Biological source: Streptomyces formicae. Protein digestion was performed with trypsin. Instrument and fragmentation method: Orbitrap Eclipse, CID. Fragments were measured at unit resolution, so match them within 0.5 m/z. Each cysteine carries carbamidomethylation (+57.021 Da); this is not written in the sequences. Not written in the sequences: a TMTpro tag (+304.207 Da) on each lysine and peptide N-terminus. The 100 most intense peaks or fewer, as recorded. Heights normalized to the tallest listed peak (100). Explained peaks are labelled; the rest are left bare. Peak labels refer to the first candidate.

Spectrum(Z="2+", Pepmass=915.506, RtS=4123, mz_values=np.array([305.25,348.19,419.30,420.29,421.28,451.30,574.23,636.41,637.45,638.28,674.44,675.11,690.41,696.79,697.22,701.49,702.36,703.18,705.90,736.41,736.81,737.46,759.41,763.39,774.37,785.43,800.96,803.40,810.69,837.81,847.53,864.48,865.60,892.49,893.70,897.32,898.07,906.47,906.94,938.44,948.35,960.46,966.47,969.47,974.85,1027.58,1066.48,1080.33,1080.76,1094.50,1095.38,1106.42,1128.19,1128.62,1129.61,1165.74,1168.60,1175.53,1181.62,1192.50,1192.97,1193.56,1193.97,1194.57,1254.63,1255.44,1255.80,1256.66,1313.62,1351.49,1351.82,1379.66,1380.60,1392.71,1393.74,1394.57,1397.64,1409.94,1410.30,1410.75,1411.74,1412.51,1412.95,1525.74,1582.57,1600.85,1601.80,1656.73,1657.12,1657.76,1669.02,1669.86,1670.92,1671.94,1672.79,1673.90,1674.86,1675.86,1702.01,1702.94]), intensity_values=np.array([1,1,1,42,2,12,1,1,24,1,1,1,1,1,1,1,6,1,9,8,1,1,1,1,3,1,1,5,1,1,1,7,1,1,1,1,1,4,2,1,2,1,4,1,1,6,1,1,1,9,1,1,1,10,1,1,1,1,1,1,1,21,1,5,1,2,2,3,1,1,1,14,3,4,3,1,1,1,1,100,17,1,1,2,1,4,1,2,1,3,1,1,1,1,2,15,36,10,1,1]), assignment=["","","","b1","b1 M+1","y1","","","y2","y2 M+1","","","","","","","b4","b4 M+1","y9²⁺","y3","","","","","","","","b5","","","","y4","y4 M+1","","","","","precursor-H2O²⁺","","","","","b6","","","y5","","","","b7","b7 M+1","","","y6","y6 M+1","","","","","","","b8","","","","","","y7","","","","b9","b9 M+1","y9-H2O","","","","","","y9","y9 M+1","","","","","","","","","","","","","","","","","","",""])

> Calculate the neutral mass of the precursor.
With 1.00728 as the proton mass, (m/z − 1.00728) × 2 = 1828.997 Da.

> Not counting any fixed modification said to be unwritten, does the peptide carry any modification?
None.

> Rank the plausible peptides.
DPGQTYQVWK
How sure: 99%